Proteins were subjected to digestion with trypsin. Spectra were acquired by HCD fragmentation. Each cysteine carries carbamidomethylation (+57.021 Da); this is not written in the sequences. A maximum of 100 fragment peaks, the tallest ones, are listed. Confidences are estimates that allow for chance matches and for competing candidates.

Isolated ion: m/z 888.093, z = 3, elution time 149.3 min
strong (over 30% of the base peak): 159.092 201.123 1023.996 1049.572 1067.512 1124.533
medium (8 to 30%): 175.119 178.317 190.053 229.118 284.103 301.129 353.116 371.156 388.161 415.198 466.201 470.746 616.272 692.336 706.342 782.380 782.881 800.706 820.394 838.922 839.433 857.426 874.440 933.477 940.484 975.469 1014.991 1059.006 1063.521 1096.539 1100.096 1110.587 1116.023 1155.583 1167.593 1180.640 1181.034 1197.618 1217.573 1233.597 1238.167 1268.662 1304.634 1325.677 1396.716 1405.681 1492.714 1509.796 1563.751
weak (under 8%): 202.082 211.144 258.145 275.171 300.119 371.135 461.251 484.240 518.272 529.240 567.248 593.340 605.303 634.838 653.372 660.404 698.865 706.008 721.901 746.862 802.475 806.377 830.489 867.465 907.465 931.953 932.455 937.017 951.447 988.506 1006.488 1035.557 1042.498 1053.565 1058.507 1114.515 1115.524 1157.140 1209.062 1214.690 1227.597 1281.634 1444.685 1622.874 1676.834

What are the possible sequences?
DIWNSPSDALASTAHYLQSSGWQK 0.99

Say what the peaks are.
| m/z | ion |
|---|---|
| 275.171 | y2 |
| 461.251 | y3 |
| 518.272 | y4 |
| 605.303 | y5 |
| 692.336 | y6 |
| 820.394 | y7 |
| 933.477 | y8 |
| 1096.539 | y9 |
| 1233.597 | y10 |
| 1304.634 | y11 |
| 1405.681 | y12 |
| 1492.714 | y13 |
| 746.862 | y13(2+) |
| 1563.751 | y14 |
| 782.380 | y14(2+) |
| 1676.834 | y15 |
| 838.922 | y15(2+) |
| 874.440 | y16(2+) |
| 931.953 | y17(2+) |
| 975.469 | y18(2+) |
| 1023.996 | y19(2+) |
| 1067.512 | y20(2+) |
| 1124.533 | y21(2+) |
| 1217.573 | y22(2+) |
| 229.118 | b2 |
| 415.198 | b3 |
| 529.240 | b4 |
| 616.272 | b5 |
| 258.145 | y2-17 |
| 1014.991 | y19-18(2+) |
| 1058.507 | y20-18(2+) |
| 1059.006 | y20-17(2+) |
| 1115.524 | y21-18(2+) |
| 1116.023 | y21-17(2+) |
| 1209.062 | y22-17(2+) |
| 201.123 | a2 |
| 202.082 | int NS |
| 300.119 | int PSD |
| 301.129 | int WN |
| 371.156 | int PSDA |
| 388.161 | int WNS |
| 484.240 | int PSDAL |
| 159.092 | immonium W |
| 782.881 | y14(2+)+i |
| 932.455 | y17(2+)+i |

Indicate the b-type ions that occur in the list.
b2, b3, b4 and b5.

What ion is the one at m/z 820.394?
The ion at m/z 820.394 is y7, corresponding to the last 7 residues (QSSGWQK), charge 1+.